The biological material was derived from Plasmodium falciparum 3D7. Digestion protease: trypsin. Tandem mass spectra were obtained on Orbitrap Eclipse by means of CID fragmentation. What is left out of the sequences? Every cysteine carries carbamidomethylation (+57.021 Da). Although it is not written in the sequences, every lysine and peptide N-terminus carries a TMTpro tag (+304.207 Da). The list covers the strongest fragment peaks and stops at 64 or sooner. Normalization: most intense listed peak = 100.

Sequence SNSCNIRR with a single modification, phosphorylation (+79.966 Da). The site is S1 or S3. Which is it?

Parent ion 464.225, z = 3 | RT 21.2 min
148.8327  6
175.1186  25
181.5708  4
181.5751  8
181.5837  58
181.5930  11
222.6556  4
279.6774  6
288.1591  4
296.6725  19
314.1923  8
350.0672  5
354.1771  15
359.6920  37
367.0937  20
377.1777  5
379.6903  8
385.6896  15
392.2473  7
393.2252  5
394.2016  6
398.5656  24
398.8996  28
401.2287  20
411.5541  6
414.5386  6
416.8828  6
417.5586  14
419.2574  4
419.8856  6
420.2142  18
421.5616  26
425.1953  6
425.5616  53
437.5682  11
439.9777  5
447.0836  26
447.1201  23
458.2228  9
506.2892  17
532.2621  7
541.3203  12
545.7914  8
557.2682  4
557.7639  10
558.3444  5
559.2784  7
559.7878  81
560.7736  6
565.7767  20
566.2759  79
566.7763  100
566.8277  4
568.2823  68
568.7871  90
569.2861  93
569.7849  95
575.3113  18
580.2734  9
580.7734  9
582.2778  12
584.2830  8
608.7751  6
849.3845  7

The site is S3: SNS[Phospho]CNIRR. S3 fits b1+ at 392.2473 and b2+ at 506.2892; the alternative, S1, fails to.

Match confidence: 0.99
Peak annotations:
y1+: 175.1186
y3++: 222.6556
y4+: 558.3444
y4++: 279.6774
y5++: 359.6920
b1+: 392.2473
b2+: 506.2892
b7++: 608.7751
y2-NH3+: 314.1923
y4-NH3+: 541.3203
y6-H3PO4++: 394.2016
b3-H3PO4+: 575.3113
b5-H3PO4+: 849.3845
b7-H3PO4++: 559.7878
precursor-H2O+++: 458.2228